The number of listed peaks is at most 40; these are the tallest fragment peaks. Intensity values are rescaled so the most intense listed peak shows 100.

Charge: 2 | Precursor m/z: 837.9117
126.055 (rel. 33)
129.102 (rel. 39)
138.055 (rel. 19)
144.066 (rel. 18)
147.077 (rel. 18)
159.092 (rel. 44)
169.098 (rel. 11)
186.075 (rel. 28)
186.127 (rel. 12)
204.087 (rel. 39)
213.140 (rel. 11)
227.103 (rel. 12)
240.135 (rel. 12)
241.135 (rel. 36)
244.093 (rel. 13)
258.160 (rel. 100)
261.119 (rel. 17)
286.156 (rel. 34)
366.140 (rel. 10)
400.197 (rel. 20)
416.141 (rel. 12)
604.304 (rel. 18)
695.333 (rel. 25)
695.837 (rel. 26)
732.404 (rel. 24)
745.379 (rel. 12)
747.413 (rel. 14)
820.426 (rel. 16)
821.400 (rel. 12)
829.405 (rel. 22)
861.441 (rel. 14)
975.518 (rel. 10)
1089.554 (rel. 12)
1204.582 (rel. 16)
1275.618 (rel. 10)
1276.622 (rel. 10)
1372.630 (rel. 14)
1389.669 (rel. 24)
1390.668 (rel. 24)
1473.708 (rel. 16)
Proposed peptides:
1. WVNADDLEKNKTNQ, 0.99
PTMs: none; Formula: C71H111N21O26; Precursor mass error: +4.7 ppm; Bonds covered: 9 of 13; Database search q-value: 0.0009; Protein: NADH dehydrogenase [ubiquinone] 1 alpha subcomplex subunit 11 (LOC103506691, A0A1S3CWM4); Residues: 175-188; Organism: Diaphorina citri
Annotation: y1 at 147.077, W immonium at 159.092, y2-NH3 at 244.093, a2 at 258.160, y2 at 261.119, b2 at 286.156, b3 at 400.197, internal NADD at 416.141, y5 at 604.304, y12 2+ at 695.333, y12 2+ isotope at 695.837, y6 at 732.404, precursor-NH3 2+ at 829.405, y7 at 861.441, y9 at 1089.554, y10 at 1204.582, y11 at 1275.618, y11 isotope at 1276.622, y12-NH3 at 1372.630, y12 at 1389.669, y12 isotope at 1390.668

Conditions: The biological material was derived from Diaphorina citri. The peptides under study were measured in the absence of a protease digestion step. Instrument of acquisition: Orbitrap Fusion Lumos.